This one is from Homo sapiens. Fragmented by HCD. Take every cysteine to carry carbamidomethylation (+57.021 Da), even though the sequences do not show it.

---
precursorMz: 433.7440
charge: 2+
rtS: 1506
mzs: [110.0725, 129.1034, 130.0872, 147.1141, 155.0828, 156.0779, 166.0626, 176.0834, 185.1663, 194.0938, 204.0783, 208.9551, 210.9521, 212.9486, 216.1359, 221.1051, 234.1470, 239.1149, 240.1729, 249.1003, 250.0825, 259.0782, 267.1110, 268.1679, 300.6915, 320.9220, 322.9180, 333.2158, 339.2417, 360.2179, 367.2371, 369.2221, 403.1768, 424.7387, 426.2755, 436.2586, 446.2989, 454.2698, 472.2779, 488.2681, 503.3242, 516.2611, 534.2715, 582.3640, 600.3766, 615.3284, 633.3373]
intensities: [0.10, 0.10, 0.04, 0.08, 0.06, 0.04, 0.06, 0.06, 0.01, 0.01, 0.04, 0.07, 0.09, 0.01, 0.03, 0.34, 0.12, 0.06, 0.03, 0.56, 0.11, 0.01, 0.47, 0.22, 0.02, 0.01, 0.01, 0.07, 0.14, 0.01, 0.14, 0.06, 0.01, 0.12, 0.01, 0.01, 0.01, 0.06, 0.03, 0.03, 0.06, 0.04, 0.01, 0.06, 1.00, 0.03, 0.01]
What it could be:
#1 EHPGLVSK: 99%
PTMs: none
Formula: C38H63N11O12
Explained intensity: 76%
Cleavages seen: 7 of 7
Protein match: Carboxypeptidase A2 (CPA2, P48052)
Residues whose order the peaks leave open: none
Peak assignments:
110.07,imm. H
129.10,y1-H2O
130.09,y1-NH3
147.11,y1
155.08,internal-PG
216.14,y2-H2O
234.15,y2
239.11,a2
249.10,b2-H2O
267.11,b2
268.17,internal-PGL
300.69,y6(2+)
333.22,y3
360.22,y7-H2O(2+)
367.24,internal-PGLV
369.22,y7(2+)
403.18,b4-H2O
424.74,prec-H2O(2+)
446.30,y4
454.27,internal-PGLVS
503.32,y5
516.26,b5-H2O
534.27,b5
582.36,y6-H2O
600.38,y6
615.33,b6-H2O
633.34,b6